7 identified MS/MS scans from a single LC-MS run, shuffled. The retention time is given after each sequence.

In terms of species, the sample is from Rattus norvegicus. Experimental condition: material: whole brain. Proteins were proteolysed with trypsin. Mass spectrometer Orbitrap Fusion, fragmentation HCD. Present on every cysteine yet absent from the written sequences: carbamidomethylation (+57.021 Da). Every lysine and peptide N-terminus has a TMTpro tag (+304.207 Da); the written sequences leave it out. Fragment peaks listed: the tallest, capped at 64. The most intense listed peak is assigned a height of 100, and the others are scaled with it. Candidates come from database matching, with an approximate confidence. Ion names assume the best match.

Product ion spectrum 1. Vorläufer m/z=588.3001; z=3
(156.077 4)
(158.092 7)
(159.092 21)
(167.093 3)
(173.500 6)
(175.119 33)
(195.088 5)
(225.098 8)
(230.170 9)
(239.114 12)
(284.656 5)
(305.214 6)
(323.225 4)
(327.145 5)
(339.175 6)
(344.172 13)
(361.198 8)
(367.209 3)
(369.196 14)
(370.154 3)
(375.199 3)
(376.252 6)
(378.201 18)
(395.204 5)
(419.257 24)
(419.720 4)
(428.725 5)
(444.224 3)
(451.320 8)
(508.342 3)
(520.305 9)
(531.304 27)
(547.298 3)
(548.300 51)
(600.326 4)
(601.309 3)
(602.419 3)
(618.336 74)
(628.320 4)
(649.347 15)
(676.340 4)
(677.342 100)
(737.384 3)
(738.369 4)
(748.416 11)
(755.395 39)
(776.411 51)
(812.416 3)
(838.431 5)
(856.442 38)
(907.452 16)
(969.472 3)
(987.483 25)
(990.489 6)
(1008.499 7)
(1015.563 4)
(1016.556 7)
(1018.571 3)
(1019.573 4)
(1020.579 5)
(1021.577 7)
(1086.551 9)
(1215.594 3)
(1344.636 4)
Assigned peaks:
  175.119 y1
  361.198 y2
  531.304 y4
  618.336 y5
  755.395 y6
  378.201 y6^2
  856.442 y7
  428.725 y7^2
  987.483 y8
  1086.551 y9
  1215.594 y10
  1344.636 y11
  419.257 b1
  548.300 b2
  677.342 b3
  776.411 b4
  907.452 b5
  1008.499 b6
  158.092 y1-17
  344.172 y2-17
  600.326 y5-18
  601.309 y5-17
  737.384 y6-18
  738.369 y6-17
  369.196 y6-18^2
  838.431 y7-18
  419.720 y7-18^2
  969.472 y8-18
  990.489 b6-18
  520.305 a2
  649.347 a3
  748.416 a4
  225.098 internal HS
  239.114 internal TH
  370.154 internal MTH
  395.204 internal HSGL
  444.224 internal SGLW
  159.092 imm(W)
  305.214 cleaved tag
Sequences that fit:
1. NEEVMTHSGLWR: secure
RT (min): 43.8

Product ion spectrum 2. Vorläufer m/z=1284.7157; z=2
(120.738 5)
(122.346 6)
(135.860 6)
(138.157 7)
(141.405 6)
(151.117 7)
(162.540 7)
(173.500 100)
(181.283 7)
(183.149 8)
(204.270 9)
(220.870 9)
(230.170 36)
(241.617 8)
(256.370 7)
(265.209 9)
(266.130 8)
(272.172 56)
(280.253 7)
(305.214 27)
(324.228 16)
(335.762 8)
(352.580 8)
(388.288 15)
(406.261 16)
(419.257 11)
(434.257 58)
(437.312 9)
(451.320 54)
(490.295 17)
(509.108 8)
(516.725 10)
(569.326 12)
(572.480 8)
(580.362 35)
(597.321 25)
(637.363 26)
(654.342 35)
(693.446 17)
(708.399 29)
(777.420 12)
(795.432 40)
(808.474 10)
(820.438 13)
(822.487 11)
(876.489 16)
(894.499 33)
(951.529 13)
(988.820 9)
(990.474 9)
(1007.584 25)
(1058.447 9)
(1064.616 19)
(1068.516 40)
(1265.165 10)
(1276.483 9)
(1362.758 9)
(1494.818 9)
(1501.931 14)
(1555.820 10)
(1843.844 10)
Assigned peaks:
  451.320 y1
  580.362 y2
  693.446 y3
  822.487 y4
  951.529 y5
  1064.616 y6
  434.257 b1
  597.321 b2
  654.342 b3
  1068.516 b7
  406.261 a1
  569.326 a2
  324.228 internal PLL
  437.312 internal PLLL
  305.214 cleaved tag
Sequences that fit:
1. EYGPSTEPLLLLEEIEK: secure
RT (min): 98.9

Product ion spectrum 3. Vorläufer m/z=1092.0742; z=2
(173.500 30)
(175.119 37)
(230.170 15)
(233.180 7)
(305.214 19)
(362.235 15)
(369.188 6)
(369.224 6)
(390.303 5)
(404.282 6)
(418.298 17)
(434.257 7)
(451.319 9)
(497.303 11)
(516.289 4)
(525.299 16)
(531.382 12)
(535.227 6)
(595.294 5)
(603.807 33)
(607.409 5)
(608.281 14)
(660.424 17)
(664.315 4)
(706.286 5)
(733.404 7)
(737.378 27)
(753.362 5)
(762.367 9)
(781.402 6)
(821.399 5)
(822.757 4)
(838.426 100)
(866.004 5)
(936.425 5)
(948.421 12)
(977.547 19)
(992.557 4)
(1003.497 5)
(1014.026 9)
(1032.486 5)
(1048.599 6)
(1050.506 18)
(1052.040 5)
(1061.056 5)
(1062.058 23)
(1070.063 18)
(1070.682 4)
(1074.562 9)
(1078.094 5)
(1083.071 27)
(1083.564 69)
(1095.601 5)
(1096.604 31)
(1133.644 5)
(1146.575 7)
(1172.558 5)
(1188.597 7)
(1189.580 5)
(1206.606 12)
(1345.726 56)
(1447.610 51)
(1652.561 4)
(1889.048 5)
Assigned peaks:
  175.119 y1
  516.289 y4
  781.402 y6
  838.426 y7
  1050.506 y9
  1206.606 y10
  603.807 y10^2
  762.367 y13^2
  418.298 b1
  531.382 b2
  660.424 b3
  977.547 b6
  1133.644 b7
  1345.726 b9
  821.399 y7-17
  936.425 y8-17
  1032.486 y9-18
  1188.597 y10-18
  1189.580 y10-17
  595.294 y10-17^2
  753.362 y13-18^2
  390.303 a1
  1083.071 prec-18^2
  1083.564 prec-17^2
  369.188 internal DRP
  535.227 internal PDGHQ
  305.214 cleaved tag
Sequences that fit:
1. LLETTDRPDGHQNNLR: secure
RT (min): 29.4

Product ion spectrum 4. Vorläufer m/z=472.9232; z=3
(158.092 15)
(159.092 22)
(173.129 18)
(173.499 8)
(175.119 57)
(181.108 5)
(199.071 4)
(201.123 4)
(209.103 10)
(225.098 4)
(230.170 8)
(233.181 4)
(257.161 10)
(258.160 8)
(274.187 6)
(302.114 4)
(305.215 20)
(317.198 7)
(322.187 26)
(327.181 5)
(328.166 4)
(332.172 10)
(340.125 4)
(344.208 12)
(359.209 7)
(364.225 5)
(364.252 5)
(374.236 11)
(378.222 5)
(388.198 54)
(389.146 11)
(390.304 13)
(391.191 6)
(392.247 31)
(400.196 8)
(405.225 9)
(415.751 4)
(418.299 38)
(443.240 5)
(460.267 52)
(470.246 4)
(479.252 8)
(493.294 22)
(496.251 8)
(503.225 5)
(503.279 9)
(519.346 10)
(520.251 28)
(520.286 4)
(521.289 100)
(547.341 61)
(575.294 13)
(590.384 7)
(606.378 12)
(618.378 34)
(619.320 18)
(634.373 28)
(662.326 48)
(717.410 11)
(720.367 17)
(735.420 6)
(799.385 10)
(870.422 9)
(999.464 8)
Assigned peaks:
  175.119 y1
  274.187 y2
  460.267 y3
  575.294 y4
  662.326 y5
  799.385 y6
  400.196 y6^2
  870.422 y7
  999.464 y8
  418.299 b1
  547.341 b2
  618.378 b3
  378.222 b4^2
  479.252 b6^2
  158.092 y1-17
  257.161 y2-17
  443.240 y3-17
  391.191 y6-18^2
  470.246 b6-18^2
  390.304 a1
  519.346 a2
  590.384 a3
  181.108 internal AH-28
  209.103 internal AH
  225.098 internal HS
  302.114 internal DW
  340.125 internal HSD
  389.146 internal SDW
  159.092 imm(W)
  305.215 cleaved tag
Sequences that fit:
1. LEAHSDWVR: secure
RT (min): 34.2

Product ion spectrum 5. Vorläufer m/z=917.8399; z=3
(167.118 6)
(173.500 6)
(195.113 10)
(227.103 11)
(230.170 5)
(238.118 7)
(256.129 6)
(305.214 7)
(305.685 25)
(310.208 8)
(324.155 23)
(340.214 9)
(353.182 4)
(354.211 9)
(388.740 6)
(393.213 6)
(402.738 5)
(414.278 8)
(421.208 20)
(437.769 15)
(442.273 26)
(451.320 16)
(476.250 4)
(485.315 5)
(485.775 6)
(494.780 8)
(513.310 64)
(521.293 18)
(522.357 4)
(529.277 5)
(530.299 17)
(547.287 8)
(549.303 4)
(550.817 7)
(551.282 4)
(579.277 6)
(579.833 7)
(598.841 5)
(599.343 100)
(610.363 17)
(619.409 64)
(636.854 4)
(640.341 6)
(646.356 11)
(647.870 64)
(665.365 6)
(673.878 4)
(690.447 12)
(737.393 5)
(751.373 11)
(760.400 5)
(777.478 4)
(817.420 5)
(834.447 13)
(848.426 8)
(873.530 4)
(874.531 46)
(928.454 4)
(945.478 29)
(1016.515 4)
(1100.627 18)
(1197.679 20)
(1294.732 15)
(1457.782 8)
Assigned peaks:
  451.320 y1
  522.357 y2
  619.409 y3
  310.208 y3^2
  690.447 y4
  777.478 y5
  874.531 y6
  437.769 y6^2
  1100.627 y8
  550.817 y8^2
  1197.679 y9
  599.343 y9^2
  1294.732 y10
  647.870 y10^2
  442.273 b1
  513.310 b2
  610.363 b3
  305.685 b3^2
  354.211 b4^2
  402.738 b5^2
  494.780 b7^2
  530.299 b8^2
  579.833 b9^2
  636.854 b10^2
  665.365 b11^2
  1457.782 b12
  485.775 b7-18^2
  521.293 b8-18^2
  414.278 a1
  485.315 a2
  167.118 internal PP-28
  195.113 internal PP
  227.103 internal PE
  238.118 internal PSA-18
  256.129 internal PSA
  324.155 internal PPE
  353.182 internal PPSA
  421.208 internal PPPE
  476.250 internal PPPPS
  547.287 internal PPPPSA
  549.303 internal PPPSAV
  579.277 internal PPEPSA
  305.214 cleaved tag
Sequences that fit:
1. HAPPPPSAVNGQPPPEPSAPAK: secure
RT (min): 35.4

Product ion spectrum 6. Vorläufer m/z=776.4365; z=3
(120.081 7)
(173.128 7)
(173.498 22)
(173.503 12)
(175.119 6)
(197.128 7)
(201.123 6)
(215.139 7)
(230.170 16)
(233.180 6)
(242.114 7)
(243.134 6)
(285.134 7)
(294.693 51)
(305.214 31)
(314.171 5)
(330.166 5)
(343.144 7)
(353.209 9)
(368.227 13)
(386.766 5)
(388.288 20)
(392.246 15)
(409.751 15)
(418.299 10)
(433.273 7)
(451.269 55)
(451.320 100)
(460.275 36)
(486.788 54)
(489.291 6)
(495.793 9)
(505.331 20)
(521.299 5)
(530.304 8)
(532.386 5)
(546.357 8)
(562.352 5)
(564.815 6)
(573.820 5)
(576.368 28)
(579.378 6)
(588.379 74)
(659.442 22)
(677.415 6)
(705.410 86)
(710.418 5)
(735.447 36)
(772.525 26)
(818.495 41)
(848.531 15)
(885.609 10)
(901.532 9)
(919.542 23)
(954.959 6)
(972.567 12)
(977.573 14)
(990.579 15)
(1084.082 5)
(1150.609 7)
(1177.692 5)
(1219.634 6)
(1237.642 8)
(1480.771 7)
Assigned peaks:
  451.320 y1
  588.379 y2
  294.693 y2^2
  735.447 y3
  368.227 y3^2
  848.531 y4
  977.573 y5
  489.291 y5^2
  1177.692 y7
  392.246 b1
  505.331 b2
  576.368 b3
  705.410 b4
  818.495 b5
  919.542 b6
  990.579 b7
  1150.609 b8
  1237.642 b9
  901.532 b6-18
  972.567 b7-18
  1219.634 b9-18
  677.415 a4
  173.128 internal SI-28
  197.128 internal LT-18
  201.123 internal SI
  215.139 internal LT
  243.134 internal EL
  285.134 internal FH
  314.171 internal LAE
  330.166 internal SIE
  120.081 imm(F)
  305.214 cleaved tag
Sequences that fit:
1. SLAELTACSIELFHK: secure
RT (min): 95.2

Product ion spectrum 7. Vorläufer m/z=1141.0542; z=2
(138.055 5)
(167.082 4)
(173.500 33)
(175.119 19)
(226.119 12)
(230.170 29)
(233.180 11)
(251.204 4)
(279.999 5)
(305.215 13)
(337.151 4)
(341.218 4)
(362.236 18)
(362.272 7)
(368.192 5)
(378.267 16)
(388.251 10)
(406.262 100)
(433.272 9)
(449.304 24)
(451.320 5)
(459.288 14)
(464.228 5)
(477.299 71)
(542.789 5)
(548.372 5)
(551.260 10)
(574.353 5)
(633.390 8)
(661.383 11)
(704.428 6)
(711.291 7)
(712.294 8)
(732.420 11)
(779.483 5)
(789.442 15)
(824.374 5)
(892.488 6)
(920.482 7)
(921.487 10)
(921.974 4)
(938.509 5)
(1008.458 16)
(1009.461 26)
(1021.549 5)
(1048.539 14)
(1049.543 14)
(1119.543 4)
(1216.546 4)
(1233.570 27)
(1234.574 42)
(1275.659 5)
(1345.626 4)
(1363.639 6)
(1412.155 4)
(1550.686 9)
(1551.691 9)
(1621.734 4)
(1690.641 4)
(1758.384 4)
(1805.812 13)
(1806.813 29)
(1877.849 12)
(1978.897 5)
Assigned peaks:
  175.119 y1
  464.228 y4
  551.260 y5
  711.291 y6
  824.374 y7
  1008.458 y9
  1233.570 y11
  406.262 b1
  477.299 b2
  574.353 b3
  661.383 b4
  732.420 b5
  789.442 b6
  920.482 b7
  1048.539 b8
  1216.546 y11-17
  459.288 b2-18
  378.267 a1
  449.304 a2
  633.390 a4
  704.428 a5
  892.488 a7
  226.119 internal QP
  305.215 cleaved tag
  1049.543 b8 13C
Sequences that fit:
1. TAPSAGMQPQPSLCSSAMR: secure
RT (min): 42.0